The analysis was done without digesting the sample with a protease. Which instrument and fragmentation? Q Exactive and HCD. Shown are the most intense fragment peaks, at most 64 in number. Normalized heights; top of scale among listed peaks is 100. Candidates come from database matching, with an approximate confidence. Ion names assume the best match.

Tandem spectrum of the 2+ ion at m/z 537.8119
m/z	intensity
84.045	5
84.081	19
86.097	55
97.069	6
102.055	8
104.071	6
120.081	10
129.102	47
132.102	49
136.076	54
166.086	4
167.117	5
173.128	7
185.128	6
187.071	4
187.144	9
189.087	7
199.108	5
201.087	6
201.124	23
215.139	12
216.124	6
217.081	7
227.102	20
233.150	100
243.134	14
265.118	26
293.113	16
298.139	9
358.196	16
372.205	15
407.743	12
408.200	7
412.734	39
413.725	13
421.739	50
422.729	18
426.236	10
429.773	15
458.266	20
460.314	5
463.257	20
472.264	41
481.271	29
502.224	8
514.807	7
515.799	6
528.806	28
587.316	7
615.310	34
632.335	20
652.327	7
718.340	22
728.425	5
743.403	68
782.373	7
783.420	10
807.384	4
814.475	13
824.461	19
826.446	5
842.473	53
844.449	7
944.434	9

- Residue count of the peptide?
  It has 9 residues.

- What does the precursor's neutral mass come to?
  Neutral mass: 1073.609 Da; formula: (m/z − 1.00728) × 2.

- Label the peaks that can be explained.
  84.045  imm(E-18)
84.081  imm(K-17)
86.097  imm(L/I)
102.055  imm(E)
132.102  y1
173.128  int. VT-28
189.087  a2
201.124  int. VT
215.139  y2-18
217.081  b2
233.150  y2
243.134  int. EI
372.205  b6^2
412.734  b7-18^2
421.739  b7^2
429.773  y7^2
460.314  y4
463.257  b8-18^2
472.264  b8^2
502.224  b4
528.806  prec-18^2
587.316  a5
615.310  b5
743.403  b6
814.475  a7
824.461  b7-18
842.473  b7

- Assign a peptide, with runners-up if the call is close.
  1. TDREIKVTL (0.99)

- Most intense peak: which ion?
  m/z 233.150, ion y2, the last 2 residues (TL), charge 1+.

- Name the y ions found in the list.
  y1, y2, y4 and y7.

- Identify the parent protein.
  Cyclin-dependent kinase 4 (CDK4, P11802), residues 83 to 91.